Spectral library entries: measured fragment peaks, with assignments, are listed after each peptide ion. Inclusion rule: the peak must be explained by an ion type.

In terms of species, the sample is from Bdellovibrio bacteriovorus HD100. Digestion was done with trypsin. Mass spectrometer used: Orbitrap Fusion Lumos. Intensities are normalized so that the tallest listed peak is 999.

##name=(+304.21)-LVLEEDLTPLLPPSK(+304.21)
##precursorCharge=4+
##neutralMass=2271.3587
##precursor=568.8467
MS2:
(183.148 124) = PL-CO internal
(211.143 175) = PL internal
(243.134 36) = LE internal
(245.077 49) = ED internal
(259.092 28) = EE internal
(294.180 19) = LTP-H2O internal
(305.214 57) = whole tag
(312.191 52) = LTP internal
(318.205 374) = y3(2+)
(324.228 86) = PLL internal
(330.166 51) = DLT internal
(357.728 83) = y4-H2O(2+)
(366.731 999) = y4(2+)
(390.303 49) = a1
(418.298 320) = b1
(425.274 39) = LTPL internal
(451.319 165) = y1
(487.202 42) = LEED internal
(489.368 37) = a2
(517.366 670) = b2
(520.341 39) = y2-H2O
(538.352 293) = y2
(630.450 412) = b3
(635.405 534) = y3
(714.442 32) = y4-H2O
(732.454 423) = y4
(759.492 260) = b4
(888.535 71) = b5
(985.547 29) = b6-H2O
(1003.562 296) = b6
(1116.644 42) = b7
(1199.688 88) = b8-H2O
(1217.688 61) = b8
$$$$
Certainty: 99%

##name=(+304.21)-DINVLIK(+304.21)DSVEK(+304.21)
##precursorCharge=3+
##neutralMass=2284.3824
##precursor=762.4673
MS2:
(305.214 438) = whole tag
(327.202 72) = INV internal
(420.241 999) = b1
(451.319 793) = y1
(505.331 105) = a2
(533.324 288) = b2
(562.354 75) = y2-H2O
(580.361 682) = y2
(647.367 679) = b3
(657.398 402) = y6(2+)
(679.430 240) = y3
(702.957 346) = b7(2+)
(746.435 929) = b4
(760.469 675) = b8(2+)
(766.462 902) = y4
(803.987 180) = b9(2+)
(804.487 299) = b9(2+) isotope
(853.522 232) = b10(2+)
(859.519 786) = b5
(877.040 122) = y10(2+)
(881.487 557) = y5
(918.038 236) = b11(2+)
(918.542 291) = b11(2+) isotope
(933.576 231) = y11(2+)
(934.083 337) = y11(2+) isotope
(972.602 482) = b6
(1313.789 286) = y6
(1426.883 168) = y7
(1519.930 116) = b8
(1539.964 101) = y8
(1540.962 105) = y8 isotope
(1706.031 106) = b10
$$$$
Certainty: 99%

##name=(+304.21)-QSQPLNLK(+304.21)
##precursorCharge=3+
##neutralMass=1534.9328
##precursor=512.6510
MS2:
(183.149 190) = PL-CO internal
(211.144 68) = PL internal
(216.097 44) = SQ internal
(305.213 133) = whole tag
(325.186 149) = PLN internal
(405.277 44) = a1
(433.272 526) = b1
(444.794 27) = y5(2+)
(451.319 739) = y1
(492.310 26) = a2
(502.293 163) = b2-H2O
(520.304 288) = b2
(564.403 312) = y2
(620.367 207) = a3
(630.352 150) = b3-H2O
(648.362 999) = b3
(661.418 98) = y3-NH3
(678.446 499) = y3
(774.503 48) = y4-NH3
(791.531 54) = y4
(858.498 42) = b5
(871.558 46) = y5-NH3
(888.584 37) = y5
(972.543 21) = b6
$$$$
Certainty: 99%

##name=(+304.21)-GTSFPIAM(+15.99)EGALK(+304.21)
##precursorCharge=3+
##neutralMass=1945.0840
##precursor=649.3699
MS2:
(282.179 42) = PIA internal
(305.213 183) = whole tag
(334.106 53) = M(+15.99)EG internal
(348.123 41) = AM(+15.99)E internal
(451.320 845) = y1
(532.302 57) = b3-H2O
(550.316 183) = b3
(564.404 605) = y2
(635.439 107) = y3
(669.390 150) = a4
(679.367 123) = b4-H2O
(692.461 306) = y4
(697.383 999) = b4
(794.438 45) = b5
(821.505 148) = y5
(879.527 71) = a6
(904.537 51) = y6-CH4SO
(907.520 256) = b6
(978.556 143) = b7
(1039.577 30) = y7
$$$$
Certainty: 99%